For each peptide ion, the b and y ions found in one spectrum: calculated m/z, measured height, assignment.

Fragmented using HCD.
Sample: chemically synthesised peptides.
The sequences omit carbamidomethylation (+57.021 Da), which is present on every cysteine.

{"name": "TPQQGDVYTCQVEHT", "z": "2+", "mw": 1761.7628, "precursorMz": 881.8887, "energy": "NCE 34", "mz_array": [199.108,257.124,327.166,386.167,455.225,485.235,512.246,613.294,626.269,627.273,726.342,773.325,822.360,831.365,874.372,889.405,990.453,1037.436,1136.504,1150.483,1251.531,1278.542,1308.552,1377.610,1436.611,1564.670], "intensity_array": [29,100,18,31,18,20,5,9,3,18,12,22,2,10,27,7,4,31,12,2,7,3,28,1,9,2], "label": ["b2","y2","b3","y3","b4","y4","b5","y5","y10²⁺","b6","b7","y6","b14²⁺","y14²⁺","y7","b8","b9","y8","y9","b10","y10","b11","y11","b12","y12","y13"]}

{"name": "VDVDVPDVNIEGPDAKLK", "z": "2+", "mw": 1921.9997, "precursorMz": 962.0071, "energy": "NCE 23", "mz_array": [147.113,215.103,260.197,314.171,429.198,459.329,528.266,625.319,698.378,728.430,740.346,747.912,805.425,839.415,854.959,857.473,912.473,970.557,1066.542,1084.600,1183.668,1195.584,1298.695,1395.748,1464.685], "intensity_array": [1,6,3,10,65,12,64,2,55,18,5,40,11,7,43,10,3,5,2,13,8,5,2,100,2], "label": ["y1","b2","y2","b3","b4","y4","b5","b6","y13²⁺","y7","b7","y14²⁺","y15²⁺","b8","y16²⁺","y8","y17²⁺","y9","b10","y10","y11","b11","y12","y13","b14"]}

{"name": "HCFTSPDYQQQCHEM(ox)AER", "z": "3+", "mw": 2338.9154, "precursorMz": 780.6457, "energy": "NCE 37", "mz_array": [175.119,298.097,304.162,375.199,394.671,445.165,522.234,546.213,633.245,651.277,748.306,845.325,845.330,854.346,897.862,948.366,948.386,1008.388,1076.425,1136.447,1204.483,1264.505,1332.542,1610.632,1707.685], "intensity_array": [34,100,8,16,5,14,11,8,26,11,5,42,42,9,2,11,11,11,12,6,6,3,3,2,2], "label": ["y1","b2","y2","y3","y6²⁺","b3","y4","b4","b5","y5","y11²⁺","b7","b13²⁺","y13²⁺","y14²⁺","y7","y15²⁺","b8","y8","b9","y9","b10","y10","y12","y13"]}

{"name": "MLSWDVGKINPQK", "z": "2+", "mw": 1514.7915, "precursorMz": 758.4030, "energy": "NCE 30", "mz_array": [147.113,245.132,275.171,332.164,372.224,442.272,486.267,499.785,515.773,572.795,592.825,599.351,621.321,633.270,636.341,692.883,727.446,732.339,784.468,883.536,917.455,998.563,1030.539,1144.582,1184.642,1271.674,1369.693,1384.758], "intensity_array": [18,56,7,36,73,4,31,10,20,1,37,19,1,19,100,30,11,5,89,54,4,81,17,26,27,59,4,2], "label": ["y1","b2","y2","b3","y3","y8²⁺","y4","y9²⁺","b9²⁺","b10²⁺","y10²⁺","y5","b11²⁺","b5","y11²⁺","y12²⁺","y6","b6","y7","y8","b8","y9","b9","b10","y10","y11","b12","y12"]}

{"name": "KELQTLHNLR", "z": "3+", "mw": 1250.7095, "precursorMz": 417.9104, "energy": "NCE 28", "mz_array": [175.119,250.147,258.145,270.156,288.203,300.671,326.698,377.222,402.246,425.743,441.251,482.764,497.793,499.287,539.305,539.306,562.315,600.335,652.389,713.419,753.437,881.495], "intensity_array": [13,2,4,55,12,3,9,13,67,7,19,4,57,6,100,100,75,13,18,6,28,9], "label": ["y1","b4²⁺","b2","y4²⁺","y2","b5²⁺","y5²⁺","y6²⁺","y3","b7²⁺","y7²⁺","b8²⁺","y8²⁺","b4","y4","b9²⁺","y9²⁺","b5","y5","b6","y6","y7"]}

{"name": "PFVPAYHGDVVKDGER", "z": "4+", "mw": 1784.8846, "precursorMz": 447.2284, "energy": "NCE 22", "mz_array": [175.119,245.128,302.656,344.197,361.183,371.188,401.725,406.708,425.542,441.250,475.910,476.210,481.572,487.749,492.732,512.287,514.595,542.267,556.278,563.618,591.801,604.305,637.810,673.328,675.350,721.855], "intensity_array": [2,22,6,16,8,12,10,7,2,3,2,24,100,27,8,8,47,17,22,9,7,9,6,9,7,38], "label": ["y1","b2","y5²⁺","b3","y3","y10³⁺","y7²⁺","b7²⁺","y11³⁺","b4","b13³⁺","y4","y13³⁺","y9²⁺","b9²⁺","b5","y14³⁺","b10²⁺","y10²⁺","y15³⁺","b11²⁺","y5","y11²⁺","y12²⁺","b6","y13²⁺"]}